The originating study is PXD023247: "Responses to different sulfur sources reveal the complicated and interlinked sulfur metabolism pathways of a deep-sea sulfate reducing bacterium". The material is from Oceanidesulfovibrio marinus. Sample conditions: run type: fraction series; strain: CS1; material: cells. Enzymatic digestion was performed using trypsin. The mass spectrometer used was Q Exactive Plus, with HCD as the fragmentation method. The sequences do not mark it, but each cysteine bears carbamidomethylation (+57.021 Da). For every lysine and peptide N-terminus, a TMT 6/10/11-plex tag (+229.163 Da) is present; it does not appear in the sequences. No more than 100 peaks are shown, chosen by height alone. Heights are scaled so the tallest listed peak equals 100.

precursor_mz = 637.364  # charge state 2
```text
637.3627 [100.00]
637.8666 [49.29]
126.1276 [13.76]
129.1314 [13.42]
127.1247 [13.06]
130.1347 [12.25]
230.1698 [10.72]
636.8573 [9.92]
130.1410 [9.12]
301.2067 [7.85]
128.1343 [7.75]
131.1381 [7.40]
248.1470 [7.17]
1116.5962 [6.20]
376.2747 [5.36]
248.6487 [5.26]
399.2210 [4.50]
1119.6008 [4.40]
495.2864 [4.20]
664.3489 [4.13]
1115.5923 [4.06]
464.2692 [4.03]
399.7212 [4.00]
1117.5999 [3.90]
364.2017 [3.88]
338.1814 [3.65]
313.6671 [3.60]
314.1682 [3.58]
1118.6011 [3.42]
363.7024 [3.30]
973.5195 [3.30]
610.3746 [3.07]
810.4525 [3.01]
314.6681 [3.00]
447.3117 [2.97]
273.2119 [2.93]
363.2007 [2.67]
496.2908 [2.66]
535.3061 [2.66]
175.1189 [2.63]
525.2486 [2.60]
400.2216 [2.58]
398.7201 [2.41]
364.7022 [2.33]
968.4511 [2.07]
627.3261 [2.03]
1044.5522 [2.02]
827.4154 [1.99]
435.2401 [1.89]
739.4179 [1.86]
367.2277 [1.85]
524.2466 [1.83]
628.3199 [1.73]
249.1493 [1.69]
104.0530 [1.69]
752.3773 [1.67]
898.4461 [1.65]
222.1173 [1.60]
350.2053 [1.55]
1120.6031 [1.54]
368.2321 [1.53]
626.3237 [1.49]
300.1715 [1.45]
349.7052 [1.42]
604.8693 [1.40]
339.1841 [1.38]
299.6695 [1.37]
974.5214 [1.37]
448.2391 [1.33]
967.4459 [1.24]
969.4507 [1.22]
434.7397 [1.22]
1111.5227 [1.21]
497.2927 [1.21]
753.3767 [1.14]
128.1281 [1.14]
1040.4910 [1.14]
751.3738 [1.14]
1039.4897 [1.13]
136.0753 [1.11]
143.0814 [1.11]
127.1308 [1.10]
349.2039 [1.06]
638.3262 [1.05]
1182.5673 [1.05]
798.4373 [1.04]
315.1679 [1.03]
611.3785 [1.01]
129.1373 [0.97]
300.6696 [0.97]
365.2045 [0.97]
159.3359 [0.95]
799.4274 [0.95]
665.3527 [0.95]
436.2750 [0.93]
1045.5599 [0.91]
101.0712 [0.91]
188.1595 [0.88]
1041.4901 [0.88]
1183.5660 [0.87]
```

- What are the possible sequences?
  AYAEYAK (prob. 99%)

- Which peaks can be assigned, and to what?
  637.3627: precursor++; 637.8666: precursor++ isotope; 126.1276: reporter; 129.1314: reporter; 127.1247: reporter; 130.1347: reporter; 230.1698: cleaved tag; 130.1410: reporter; 301.2067: b1; 128.1343: reporter; 131.1381: reporter; 376.2747: y1; 664.3489: b4; 464.2692: b2; 973.5195: y6; 610.3746: y3; 810.4525: y5; 447.3117: y2; 273.2119: a1; 535.3061: b3; 827.4154: b5; 739.4179: y4; 898.4461: b6; 974.5214: y6 isotope; 128.1281: reporter; 136.0753: Imm-Y; 127.1308: reporter; 611.3785: y3 isotope; 129.1373: reporter; 665.3527: b4 isotope; 436.2750: a2